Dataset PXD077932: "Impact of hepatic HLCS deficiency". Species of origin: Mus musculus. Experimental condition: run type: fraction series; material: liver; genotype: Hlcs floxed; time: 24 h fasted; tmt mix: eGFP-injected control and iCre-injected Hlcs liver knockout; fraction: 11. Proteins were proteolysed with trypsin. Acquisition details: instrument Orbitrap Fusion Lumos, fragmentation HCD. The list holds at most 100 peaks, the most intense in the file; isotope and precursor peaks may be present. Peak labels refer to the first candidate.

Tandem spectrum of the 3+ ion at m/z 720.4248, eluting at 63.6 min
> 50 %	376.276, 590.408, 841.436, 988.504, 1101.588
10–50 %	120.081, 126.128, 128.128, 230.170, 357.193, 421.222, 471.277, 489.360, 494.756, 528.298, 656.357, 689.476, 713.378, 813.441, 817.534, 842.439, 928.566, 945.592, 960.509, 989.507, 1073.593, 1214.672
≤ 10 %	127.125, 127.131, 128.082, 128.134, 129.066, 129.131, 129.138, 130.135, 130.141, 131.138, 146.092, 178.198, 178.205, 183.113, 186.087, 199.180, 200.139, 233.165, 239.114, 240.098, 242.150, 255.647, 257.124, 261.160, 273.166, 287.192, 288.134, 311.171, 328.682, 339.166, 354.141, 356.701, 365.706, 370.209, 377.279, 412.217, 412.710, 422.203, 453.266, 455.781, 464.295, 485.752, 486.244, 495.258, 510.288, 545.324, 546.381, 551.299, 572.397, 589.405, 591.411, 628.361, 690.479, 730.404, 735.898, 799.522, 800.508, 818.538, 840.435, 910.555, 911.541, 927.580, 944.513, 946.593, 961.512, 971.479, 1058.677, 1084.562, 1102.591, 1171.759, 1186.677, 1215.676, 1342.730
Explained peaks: 376.276 (y1 +K(+229.16)), 489.360 (y2 +L), 590.408 (y3 +T), 689.476 (y4 +V), 817.534 (y5 +Q), 945.592 (y6 +Q), 1058.677 (y7 +I), 1171.759 (y8 +L), 287.192 (b1 +(+229.16)-G), 471.277 (b3 +PS), 528.298 (b4 +G), 656.357 (b5 +Q), 713.378 (b6 +G), 841.436 (b7 +Q), 988.504 (b8 +F), 1101.588 (b9 +L), 1214.672 (b10 +I), 1342.730 (b11 +Q), 572.397 (y3-H2O), 799.522 (y5-H2O), 800.508 (y5-NH3), 927.580 (y6-H2O), 928.566 (y6-NH3), 464.295 (y6-H2O^2), 453.266 (b3-H2O), 510.288 (b4-H2O), 971.479 (b8-NH3), 1084.562 (b9-NH3), 628.361 (a5), 813.441 (a7), 960.509 (a8), 1073.593 (a9), 1186.677 (a10), 186.087 (int GQ), 233.165 (int FL-CO), 242.150 (int IQ), 257.124 (int QQ), 261.160 (int FL), 370.209 (int IQQ), 120.081 (immonium F), 230.170 (cleaved tag), 126.128 (reporter ion), 127.125 (reporter ion), 127.131 (reporter ion), 128.128 (reporter ion), 128.134 (reporter ion), 129.131 (reporter ion), 129.138 (reporter ion), 130.135 (reporter ion), 130.141 (reporter ion), 131.138 (reporter ion), 377.279 (y1 M+1), 591.411 (y3 M+1), 690.479 (y4 M+1), 818.538 (y5 M+1), 842.439 (b7 M+1), 946.593 (y6 M+1), 961.512 (a8 M+1), 989.507 (b8 M+1), 1102.591 (b9 M+1), 1215.676 (b10 M+1)
Candidates, best first:
* (+229.16)-GPSGQGQFLIQQVTLK(+229.16) | very strong, 99%
Formula: C92[13C]8H165N23[15N]2O27
Monoisotopic mass: 2158.2516 Da
Precursor mass error: +0.5 ppm
Bonds covered: 14 of 15
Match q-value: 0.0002
Organism: Mus musculus
Order taken from the database: P2-S3